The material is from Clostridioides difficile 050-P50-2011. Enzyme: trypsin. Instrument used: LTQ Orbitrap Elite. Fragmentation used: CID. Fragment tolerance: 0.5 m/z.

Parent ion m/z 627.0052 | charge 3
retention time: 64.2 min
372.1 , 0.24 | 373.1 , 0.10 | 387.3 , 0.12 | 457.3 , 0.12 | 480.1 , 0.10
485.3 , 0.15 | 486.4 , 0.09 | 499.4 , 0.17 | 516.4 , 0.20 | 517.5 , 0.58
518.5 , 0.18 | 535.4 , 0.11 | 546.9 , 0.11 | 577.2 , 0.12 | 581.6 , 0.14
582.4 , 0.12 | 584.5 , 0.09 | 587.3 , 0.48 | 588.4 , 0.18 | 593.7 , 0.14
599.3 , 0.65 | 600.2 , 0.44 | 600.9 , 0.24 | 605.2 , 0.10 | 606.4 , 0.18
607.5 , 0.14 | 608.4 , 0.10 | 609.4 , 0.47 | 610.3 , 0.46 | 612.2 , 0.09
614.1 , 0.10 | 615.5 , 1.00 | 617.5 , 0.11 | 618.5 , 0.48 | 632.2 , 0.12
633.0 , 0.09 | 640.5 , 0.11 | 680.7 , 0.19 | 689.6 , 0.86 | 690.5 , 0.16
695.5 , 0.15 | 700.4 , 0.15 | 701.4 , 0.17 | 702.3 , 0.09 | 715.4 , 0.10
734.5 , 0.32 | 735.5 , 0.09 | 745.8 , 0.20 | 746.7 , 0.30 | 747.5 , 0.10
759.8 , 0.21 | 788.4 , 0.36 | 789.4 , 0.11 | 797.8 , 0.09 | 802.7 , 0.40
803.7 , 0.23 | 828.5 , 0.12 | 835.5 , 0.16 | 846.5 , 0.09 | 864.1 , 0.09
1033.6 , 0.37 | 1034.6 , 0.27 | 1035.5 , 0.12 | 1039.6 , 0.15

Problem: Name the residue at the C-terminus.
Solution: Arginine (R)

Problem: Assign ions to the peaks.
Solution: 387.3 y3, 485.3 b4-NH3, 516.4 y4, 517.5 y9 2+, 581.6 y10 2+, 587.3 y5, 588.4 y5 isotope, 599.3 b5-H2O, 632.2 y11 2+, 689.6 y12 2+, 700.4 b6-H2O, 734.5 y6, 735.5 y6 isotope, 745.8 y13 2+, 802.7 y14 2+, 828.5 b7-H2O, 835.5 y7, 846.5 b7, 1033.6 y9, 1034.6 y9 isotope

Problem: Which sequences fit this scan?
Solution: QM[+15.9949]LLDTKPTTFAELVR - firm, 99%

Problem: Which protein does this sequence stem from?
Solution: DNA polymerase III PolC-type (polC, A0A9P3WRU0), residues 1152 to 1167 (other genes whose proteins hold it: 2).

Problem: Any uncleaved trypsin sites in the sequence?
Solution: None present.

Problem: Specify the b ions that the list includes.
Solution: b7.

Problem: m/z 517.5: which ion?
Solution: m/z 517.5 corresponds to y9 2+, i.e. the last 9 residues (PTTFAELVR), charge 2+.